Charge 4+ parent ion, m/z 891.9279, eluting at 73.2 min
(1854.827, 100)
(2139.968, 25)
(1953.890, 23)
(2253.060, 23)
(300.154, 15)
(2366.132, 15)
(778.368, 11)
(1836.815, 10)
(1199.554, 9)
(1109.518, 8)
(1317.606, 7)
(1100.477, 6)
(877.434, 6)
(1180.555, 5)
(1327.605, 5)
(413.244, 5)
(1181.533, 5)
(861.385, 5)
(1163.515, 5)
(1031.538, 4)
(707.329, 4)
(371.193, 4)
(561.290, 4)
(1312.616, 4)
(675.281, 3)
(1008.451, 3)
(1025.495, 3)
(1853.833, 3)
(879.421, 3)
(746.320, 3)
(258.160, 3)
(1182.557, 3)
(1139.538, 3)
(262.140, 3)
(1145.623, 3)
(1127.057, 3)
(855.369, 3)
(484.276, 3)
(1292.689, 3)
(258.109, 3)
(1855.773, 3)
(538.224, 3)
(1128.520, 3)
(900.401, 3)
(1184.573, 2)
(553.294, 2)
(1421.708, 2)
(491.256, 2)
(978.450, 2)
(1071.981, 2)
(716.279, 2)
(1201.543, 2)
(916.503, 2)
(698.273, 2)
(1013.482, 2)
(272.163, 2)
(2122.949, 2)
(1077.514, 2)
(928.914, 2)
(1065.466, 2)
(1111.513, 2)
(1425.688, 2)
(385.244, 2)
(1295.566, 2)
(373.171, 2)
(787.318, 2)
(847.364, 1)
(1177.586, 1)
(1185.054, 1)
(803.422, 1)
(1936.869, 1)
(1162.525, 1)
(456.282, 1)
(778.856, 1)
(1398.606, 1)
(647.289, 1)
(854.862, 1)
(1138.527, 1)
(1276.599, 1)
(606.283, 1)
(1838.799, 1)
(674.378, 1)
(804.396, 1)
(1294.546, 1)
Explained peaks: {"y17": 1854.827, "y19": 2139.968, "y18": 1953.890, "y20": 2253.060, "b3": 300.154, "y21": 2366.132, "y14^2": 778.368, "y17-H2O": 1836.815, "b13": 1199.554, "y10": 1109.518, "y12": 1317.606, "b12": 1100.477, "y11": 1180.555, "b4": 413.244, "b13-H2O": 1181.533, "y8": 861.385, "y11-NH3": 1163.515, "y5": 561.290, "b14": 1312.616, "int(PSDTHH)": 675.281, "y9": 1008.451, "y24^3": 879.421, "y2": 262.140, "b5": 484.276, "int(PSDTH)": 538.224, "b23-NH3^2": 1184.573, "b6-H2O": 553.294, "a3": 272.163, "y19-NH3": 2122.949, "a4": 385.244, "y3-H2O": 373.171, "y18-NH3": 1936.869, "y11-H2O": 1162.525, "a5": 456.282}
Peptide call: GELLASAGDDGNVILWVPSDTHHATFGNEGLEDK (secure)
Chemical formula: C155H234N42O55; Error: +0.6 ppm; Explained intensity: 74%; Backbone bonds with an ion: 18 of 33; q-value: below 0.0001; From protein: CAC2 (cac2, A0A8S9A1E3); Protein's organism: Sordaria macrospora; Neutral mass: 3563.682 Da; Residues the ladder does not order: G1-L3, S6-D10, G11-N12, P18-D20, T21-H22, G27-E29, G30-E32, D33-K34
Probably mixed in: AYQEFLDLEAGLQSAK, charge 2, m/z 891.95; its peaks: y7 674.378, y8 803.422, y9 916.503, y10 1031.538

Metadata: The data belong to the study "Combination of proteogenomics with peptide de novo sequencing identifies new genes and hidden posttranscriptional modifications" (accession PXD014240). The sample is from Sordaria macrospora. The sample: strain: R19027 (wild type); genotype: wild type; genome: PRJNA391581; material: mycelium; time: 7 days; medium: BMM liquid medium; method: trypsin digestion, pH 8. Protein cleavage by trypsin.